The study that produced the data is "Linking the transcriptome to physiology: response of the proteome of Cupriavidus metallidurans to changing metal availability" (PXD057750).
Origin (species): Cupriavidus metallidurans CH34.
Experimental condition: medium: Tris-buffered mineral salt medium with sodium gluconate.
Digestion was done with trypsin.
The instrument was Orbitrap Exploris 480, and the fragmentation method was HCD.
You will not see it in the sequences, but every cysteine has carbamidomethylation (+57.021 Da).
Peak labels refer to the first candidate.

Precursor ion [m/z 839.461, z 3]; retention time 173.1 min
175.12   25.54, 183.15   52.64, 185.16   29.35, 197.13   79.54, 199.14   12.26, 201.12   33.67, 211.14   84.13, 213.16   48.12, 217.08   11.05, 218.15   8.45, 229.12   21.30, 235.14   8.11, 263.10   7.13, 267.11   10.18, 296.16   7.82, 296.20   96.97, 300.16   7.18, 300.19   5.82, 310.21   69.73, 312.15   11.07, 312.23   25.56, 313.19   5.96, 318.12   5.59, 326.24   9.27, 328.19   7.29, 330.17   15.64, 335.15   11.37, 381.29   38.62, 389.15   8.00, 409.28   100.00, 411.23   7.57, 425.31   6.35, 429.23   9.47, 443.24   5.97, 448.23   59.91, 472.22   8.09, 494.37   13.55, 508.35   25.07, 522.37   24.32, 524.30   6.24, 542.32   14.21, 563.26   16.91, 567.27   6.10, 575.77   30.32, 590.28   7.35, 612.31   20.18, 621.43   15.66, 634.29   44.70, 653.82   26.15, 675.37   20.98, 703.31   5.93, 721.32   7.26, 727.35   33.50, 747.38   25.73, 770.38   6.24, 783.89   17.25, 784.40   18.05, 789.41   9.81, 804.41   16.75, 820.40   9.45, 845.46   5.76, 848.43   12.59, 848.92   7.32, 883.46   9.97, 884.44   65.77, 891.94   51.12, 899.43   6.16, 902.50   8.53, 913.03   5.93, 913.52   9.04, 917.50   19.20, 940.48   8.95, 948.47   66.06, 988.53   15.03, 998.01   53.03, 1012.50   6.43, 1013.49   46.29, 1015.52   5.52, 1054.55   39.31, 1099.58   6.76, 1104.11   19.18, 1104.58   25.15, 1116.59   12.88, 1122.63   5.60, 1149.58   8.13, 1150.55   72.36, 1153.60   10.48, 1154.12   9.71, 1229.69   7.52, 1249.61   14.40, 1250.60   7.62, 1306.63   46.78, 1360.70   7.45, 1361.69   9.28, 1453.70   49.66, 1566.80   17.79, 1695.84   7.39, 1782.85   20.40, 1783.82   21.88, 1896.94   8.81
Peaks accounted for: 175.12 is y(1) +R, 335.15 is y(2) +C, 448.23 is y(3) +I, 563.26 is y(4) +D, 634.29 is y(5) +A, 747.38 is y(6) +I, 884.44 is y(7) +H, 1013.49 is y(8) +E, 1150.55 is y(9) +H, 575.77 is y(9)(2+), 1249.61 is y(10) +V, 1306.63 is y(11) +G, 653.82 is y(11)(2+), 1453.70 is y(12) +F, 727.35 is y(12)(2+), 1566.80 is y(13) +I, 783.89 is y(13)(2+), 1695.84 is y(14) +E, 848.43 is y(14)(2+), 1782.85 is y(15) +S, 891.94 is y(15)(2+), 948.47 is y(16)(2+) +I, 998.01 is y(17)(2+) +V, 1054.55 is y(18)(2+) +L, 211.14 is b(2) +LP, 310.21 is b(3) +V, 409.28 is b(4) +V, 522.37 is b(5) +L, 621.43 is b(6) +V, 318.12 is y(2)-NH3, 567.27 is y(9)-NH3(2+), 183.15 is a(2), 381.29 is a(4), 494.37 is a(5), 185.16 is internal VL-CO, 197.13 is internal PV, 199.14 is internal VV, 201.12 is internal IS, 213.16 is internal VL, 217.08 is internal SE, 229.12 is internal DI, 267.11 is internal HE, 296.20 is internal PVV, 300.16 is internal IAD, 300.19 is internal VIS, 312.15 is internal ISE-H2O, 312.23 is internal VVL, 326.24 is internal LVI, 330.17 is internal ISE, 389.15 is internal DIC, 425.31 is internal VLVI, 429.23 is internal VISE, 508.35 is internal PVVLV, 784.40 is y(13)(2+)+i
Proposed peptide: LPVVLVISEIFGVHEHIADICR
P(correct): 99%
Other contenders: -
Modified residues: only the fixed ones
Molecular formula: C115H186N30O31S
Backbone bonds with an ion: 20 of 21
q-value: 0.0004
From protein: Carboxymethylenebutenolidase (Dienelactone hydrolase) (Rmet_2622, Q1LK27)
Protein positions: 75-96
Species: Cupriavidus metallidurans
Stretches of unproven order: L1-P2